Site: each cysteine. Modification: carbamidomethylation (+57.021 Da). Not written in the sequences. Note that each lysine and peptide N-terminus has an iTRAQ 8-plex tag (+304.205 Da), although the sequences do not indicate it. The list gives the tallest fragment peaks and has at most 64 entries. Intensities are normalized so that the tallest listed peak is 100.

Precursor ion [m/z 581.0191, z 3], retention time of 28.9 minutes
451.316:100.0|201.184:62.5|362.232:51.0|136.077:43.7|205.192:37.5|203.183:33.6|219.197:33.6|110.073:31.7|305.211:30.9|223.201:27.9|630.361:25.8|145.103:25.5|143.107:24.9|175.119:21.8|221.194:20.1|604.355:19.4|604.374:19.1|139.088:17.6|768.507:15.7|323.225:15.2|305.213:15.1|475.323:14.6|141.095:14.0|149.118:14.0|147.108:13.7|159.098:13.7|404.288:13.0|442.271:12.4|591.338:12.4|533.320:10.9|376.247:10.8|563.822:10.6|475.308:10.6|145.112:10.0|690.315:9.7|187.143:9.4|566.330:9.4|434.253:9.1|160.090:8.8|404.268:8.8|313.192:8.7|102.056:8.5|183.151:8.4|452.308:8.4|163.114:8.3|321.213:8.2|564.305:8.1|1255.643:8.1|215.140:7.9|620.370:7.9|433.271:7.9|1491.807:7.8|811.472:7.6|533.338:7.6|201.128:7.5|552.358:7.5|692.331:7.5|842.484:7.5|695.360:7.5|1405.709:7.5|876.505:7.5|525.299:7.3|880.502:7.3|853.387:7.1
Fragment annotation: y1 = 175.119, y3++ = 160.090, y6 = 630.361, y8 = 876.505, b4 = 768.507, b4-NH3++ = 376.247, intact tag = 305.213
Sequences that fit:
1. RLPPPFVPTLSGR | fairly confident
Modifications: only the fixed ones
Chemical formula: C74[13C]7H133N22[15N]O19
Calculated monoisotopic mass: 1740.0353 Da
Matched intensity: 10%
Bonds covered: 5 of 12
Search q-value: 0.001
Taxon: Felis catus
Measured neutral mass: 1740.035 Da
Stretches of unproven order: R1-P4, F6-V7, P8-L10, S11-G12

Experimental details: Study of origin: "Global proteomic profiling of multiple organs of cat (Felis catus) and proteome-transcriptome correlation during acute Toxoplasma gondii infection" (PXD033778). Sample organism: Felis catus. Sample conditions: time: 7 days post-infection. The enzyme used for digestion was trypsin. Spectra were acquired on TripleTOF 5600.